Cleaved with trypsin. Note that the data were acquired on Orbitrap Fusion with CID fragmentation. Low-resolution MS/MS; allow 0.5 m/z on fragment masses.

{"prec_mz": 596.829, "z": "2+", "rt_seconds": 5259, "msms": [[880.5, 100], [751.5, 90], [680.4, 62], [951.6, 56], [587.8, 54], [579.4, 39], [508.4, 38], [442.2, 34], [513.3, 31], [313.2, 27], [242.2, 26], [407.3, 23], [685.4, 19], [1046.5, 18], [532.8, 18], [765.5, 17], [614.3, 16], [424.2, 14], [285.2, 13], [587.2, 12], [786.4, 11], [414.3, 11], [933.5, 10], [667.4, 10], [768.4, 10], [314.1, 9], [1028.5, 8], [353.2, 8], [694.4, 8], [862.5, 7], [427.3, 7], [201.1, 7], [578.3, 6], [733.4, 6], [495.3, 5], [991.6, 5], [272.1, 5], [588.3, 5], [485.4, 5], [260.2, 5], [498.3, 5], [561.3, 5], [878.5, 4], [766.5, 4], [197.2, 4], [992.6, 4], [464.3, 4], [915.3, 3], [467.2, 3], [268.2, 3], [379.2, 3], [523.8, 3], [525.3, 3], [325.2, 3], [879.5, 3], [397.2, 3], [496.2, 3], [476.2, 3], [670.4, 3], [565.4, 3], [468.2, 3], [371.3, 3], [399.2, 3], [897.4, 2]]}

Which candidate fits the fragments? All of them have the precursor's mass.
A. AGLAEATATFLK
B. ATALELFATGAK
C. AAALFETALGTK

A fits best.

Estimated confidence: 99%
Annotation: 242.2 = b3 | 260.2 = y2 | 285.2 = a4 | 313.2 = b4 | 407.3 = y3 | 414.3 = a5 | 424.2 = b5-H2O | 442.2 = b5 | 495.3 = b6-H2O | 508.4 = y4 | 513.3 = b6 | 532.8 = y10 2+ | 579.4 = y5 | 587.8 = parent-H2O 2+ | 614.3 = b7 | 667.4 = b8-H2O | 680.4 = y6 | 685.4 = b8 | 733.4 = y7-H2O | 751.5 = y7 | 768.4 = b9-H2O | 786.4 = b9 | 862.5 = y8-H2O | 880.5 = y8 | 933.5 = b10 | 951.6 = y9 | 1028.5 = b11-H2O | 1046.5 = b11